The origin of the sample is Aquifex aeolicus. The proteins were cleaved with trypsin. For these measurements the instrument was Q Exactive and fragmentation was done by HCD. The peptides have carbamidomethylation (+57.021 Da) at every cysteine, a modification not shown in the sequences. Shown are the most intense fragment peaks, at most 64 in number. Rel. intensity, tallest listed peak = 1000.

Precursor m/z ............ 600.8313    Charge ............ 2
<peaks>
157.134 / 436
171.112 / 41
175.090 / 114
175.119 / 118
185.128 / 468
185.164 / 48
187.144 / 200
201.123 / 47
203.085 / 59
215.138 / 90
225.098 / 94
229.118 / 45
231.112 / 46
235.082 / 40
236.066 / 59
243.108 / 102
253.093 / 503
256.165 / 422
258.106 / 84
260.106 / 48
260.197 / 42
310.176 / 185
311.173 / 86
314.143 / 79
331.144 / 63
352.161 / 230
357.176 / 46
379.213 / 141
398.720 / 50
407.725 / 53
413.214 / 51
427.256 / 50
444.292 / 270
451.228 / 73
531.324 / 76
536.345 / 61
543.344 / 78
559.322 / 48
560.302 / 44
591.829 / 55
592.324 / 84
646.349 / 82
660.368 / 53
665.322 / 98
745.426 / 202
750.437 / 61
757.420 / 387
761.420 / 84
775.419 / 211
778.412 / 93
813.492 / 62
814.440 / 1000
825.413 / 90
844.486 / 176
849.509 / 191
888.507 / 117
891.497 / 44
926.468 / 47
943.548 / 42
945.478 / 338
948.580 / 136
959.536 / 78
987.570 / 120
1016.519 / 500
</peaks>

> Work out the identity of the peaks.
y2 +YK at 310.176 | y4 +II at 536.345 | y6 +VD at 750.437 | y7 +V at 849.509 | y8 +V at 948.580 | b2 +DH at 253.093 | b3 +V at 352.161 | b4 +V at 451.228 | b6 +VD at 665.322 | b7 +I at 778.412 | b8 +I at 891.497 | b2-H2O at 235.082 | a2 at 225.098 | precursor-H2O²⁺ at 591.829 | precursor-NH3²⁺ at 592.324 | internal-VVDI at 427.256

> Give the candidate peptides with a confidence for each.
1. DHVVVDIIYK (confidence 0.90)
Likely also present: AIAMGPTDGLVR/2 at m/z 600.82, with y1 at 175.119 | b2 at 185.128 | b3 at 256.165 | y4 at 444.292 | y5 at 559.322 | y6 at 660.368 | y7 at 757.420 | y8 at 814.440 | y9 at 945.478 | y10 at 1016.519